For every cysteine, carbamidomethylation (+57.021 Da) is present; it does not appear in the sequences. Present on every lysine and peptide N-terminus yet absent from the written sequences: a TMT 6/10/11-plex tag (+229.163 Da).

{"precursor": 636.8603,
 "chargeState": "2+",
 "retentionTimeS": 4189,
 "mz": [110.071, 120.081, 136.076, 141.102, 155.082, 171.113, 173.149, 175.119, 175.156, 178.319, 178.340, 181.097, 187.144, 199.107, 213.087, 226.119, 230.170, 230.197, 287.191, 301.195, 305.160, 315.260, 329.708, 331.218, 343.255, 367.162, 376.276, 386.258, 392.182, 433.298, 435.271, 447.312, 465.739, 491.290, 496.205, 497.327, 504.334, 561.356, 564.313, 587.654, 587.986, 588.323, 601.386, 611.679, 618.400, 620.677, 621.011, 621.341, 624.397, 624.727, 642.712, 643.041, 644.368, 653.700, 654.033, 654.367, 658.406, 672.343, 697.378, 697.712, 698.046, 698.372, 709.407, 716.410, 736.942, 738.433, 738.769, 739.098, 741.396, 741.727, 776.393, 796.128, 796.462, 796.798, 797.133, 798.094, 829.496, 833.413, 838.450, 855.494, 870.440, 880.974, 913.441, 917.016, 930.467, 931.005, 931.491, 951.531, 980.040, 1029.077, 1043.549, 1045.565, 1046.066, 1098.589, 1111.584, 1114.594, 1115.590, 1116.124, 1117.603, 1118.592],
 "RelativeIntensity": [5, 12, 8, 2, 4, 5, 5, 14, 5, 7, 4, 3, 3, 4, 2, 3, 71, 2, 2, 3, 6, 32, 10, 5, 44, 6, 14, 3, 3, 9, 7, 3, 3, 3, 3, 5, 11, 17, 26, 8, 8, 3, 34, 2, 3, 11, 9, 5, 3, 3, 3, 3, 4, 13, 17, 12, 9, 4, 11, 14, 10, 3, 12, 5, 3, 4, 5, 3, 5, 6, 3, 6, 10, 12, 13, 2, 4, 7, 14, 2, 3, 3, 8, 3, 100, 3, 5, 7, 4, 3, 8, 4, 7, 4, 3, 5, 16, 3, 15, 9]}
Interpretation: LPGPDELFR, probability 99%
Modified residues: only the fixed ones
Explained intensity: 42%
Backbone bonds with an ion: 7 of 8
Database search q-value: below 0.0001
Species: Homo sapiens
Peaks accounted for: 120.081 [imm. F], 175.119 [y1], 230.170 [intact tag], 305.160 [y2-NH3], 315.260 [a1], 343.255 [b1], 367.162 [int PGPD], 435.271 [y3], 465.739 [y8++], 496.205 [int PGPDE], 497.327 [b3], 564.313 [y4], 709.407 [b5], 776.393 [y6], 833.413 [y7], 838.450 [b6], 913.441 [y8-NH3], 930.467 [y8], 951.531 [b7]

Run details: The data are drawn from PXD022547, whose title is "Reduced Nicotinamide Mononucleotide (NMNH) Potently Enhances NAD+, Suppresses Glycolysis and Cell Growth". Source species: Homo sapiens. The sample: material: cultured cells. The digesting enzyme was trypsin. Acquisition: HCD on Orbitrap Fusion Lumos.